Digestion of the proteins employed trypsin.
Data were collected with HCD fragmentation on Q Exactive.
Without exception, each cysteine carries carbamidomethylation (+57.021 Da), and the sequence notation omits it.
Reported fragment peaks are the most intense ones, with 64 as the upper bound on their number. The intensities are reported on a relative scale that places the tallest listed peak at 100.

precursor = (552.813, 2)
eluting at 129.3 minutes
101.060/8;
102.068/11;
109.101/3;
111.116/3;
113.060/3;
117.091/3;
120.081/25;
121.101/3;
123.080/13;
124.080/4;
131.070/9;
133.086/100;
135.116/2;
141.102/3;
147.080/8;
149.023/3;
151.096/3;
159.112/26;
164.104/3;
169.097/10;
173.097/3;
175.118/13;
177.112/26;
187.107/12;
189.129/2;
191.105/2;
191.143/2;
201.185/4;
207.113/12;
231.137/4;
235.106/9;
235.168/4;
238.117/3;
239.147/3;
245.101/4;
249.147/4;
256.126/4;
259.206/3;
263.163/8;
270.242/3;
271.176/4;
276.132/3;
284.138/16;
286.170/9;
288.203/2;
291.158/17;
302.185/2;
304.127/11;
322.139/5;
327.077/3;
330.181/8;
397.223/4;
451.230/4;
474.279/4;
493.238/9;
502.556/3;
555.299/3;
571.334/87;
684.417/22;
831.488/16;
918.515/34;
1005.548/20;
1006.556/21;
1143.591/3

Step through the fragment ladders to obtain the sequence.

Precursor (2+) at m/z 552.813: neutral mass 1103.611 Da.

Take water plus a proton (19.018) as the start and read the y series from the C-terminus:
y1 175.118: +156.100 = R
y2 288.203: +113.085 = L/I
y3 474.279: +186.076 = W
y4 571.334: +97.055 = P
y5 684.417: +113.083 = L/I
y6 831.488: +147.071 = F
y7 918.515: +87.027 = S
y8 1005.548: +87.033 = S
End of the y ladder to MH+: 99.07 = V

Calculated mass 1103.613 Da; matched peptide VSSFLPWIR. The masses do not tell L from I, so that choice is not read from the ladders.

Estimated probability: 99%
Ion assignments:
imm. F 120.081
a(2) 159.112
b(2)-H2O 169.097
y(1) 175.118
b(2) 187.107
internal SF-CO 207.113
internal SF 235.106
b(3)-H2O 256.126
y(2)-NH3 271.176
internal PW 284.138
y(4)²⁺ 286.170
y(2) 288.203
internal SSF-H2O 304.127
internal SSF 322.139
internal LPW 397.223
y(3) 474.279
y(4) 571.334
y(5) 684.417
y(6) 831.488
y(7) 918.515
y(8) 1005.548
y(8) iso1 1006.556